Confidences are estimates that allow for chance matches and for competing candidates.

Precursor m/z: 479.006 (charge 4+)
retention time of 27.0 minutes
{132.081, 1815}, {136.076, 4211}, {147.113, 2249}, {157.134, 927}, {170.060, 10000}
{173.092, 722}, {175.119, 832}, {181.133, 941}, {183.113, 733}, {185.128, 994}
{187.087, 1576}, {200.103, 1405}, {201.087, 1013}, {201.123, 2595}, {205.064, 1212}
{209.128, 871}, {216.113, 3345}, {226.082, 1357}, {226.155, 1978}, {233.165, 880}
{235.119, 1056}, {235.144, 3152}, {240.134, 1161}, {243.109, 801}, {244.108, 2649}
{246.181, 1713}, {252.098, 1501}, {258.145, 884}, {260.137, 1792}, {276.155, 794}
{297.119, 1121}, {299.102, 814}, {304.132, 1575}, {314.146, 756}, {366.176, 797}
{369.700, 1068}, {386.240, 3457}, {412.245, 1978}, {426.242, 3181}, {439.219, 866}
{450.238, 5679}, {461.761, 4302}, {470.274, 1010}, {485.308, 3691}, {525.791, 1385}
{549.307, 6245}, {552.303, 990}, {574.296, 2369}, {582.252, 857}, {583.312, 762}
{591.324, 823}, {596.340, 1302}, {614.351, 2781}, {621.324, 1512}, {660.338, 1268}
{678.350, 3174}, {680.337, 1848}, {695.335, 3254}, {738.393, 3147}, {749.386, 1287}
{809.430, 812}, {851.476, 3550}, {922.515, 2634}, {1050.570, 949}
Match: KPHIDFLAQNAEVGM(+15.99)VK (99%)
Theoretical neutral mass: 1911.9877 Da | Intensity explained: 48% | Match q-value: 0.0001 | Order not fixed by the main ion series: K1-P2, H3-D5, G14-M15
Identified fragments: {"y1": 147.11, "b2-NH3": 209.13, "b2": 226.16, "y2": 246.18, "int. VGM(+15.99)": 304.13, "int. AQN": 314.15, "int. HID": 366.18, "b6(2+)": 369.70, "y4-CH4SO": 386.24, "b7(2+)": 426.24, "y4": 450.24, "b8(2+)": 461.76, "y5-CH4SO": 485.31, "b9(2+)": 525.79, "y5": 549.31, "b5-NH3": 574.30, "b5": 591.32, "y6-CH4SO": 614.35, "y6-H2O": 660.34, "y6": 678.35, "b6": 738.39, "y7": 749.39, "b7": 851.48, "b8": 922.52, "b9": 1050.57}

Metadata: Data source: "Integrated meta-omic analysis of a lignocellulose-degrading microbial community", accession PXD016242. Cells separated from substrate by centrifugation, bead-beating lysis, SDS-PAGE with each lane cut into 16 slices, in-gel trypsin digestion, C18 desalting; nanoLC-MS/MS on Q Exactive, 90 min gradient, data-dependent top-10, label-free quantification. Conditions of this sample: organism: SEM1b microbial consortium (Ruminiclostridium thermocellum, Coprothermobacter proteolyticus, Methanothermobacter thermautotrophicus and others); material: cells from culture; medium: spruce cellulose medium; time: 23 h. Digestion of the proteins employed trypsin. Note that the data were acquired on Q Exactive with HCD fragmentation.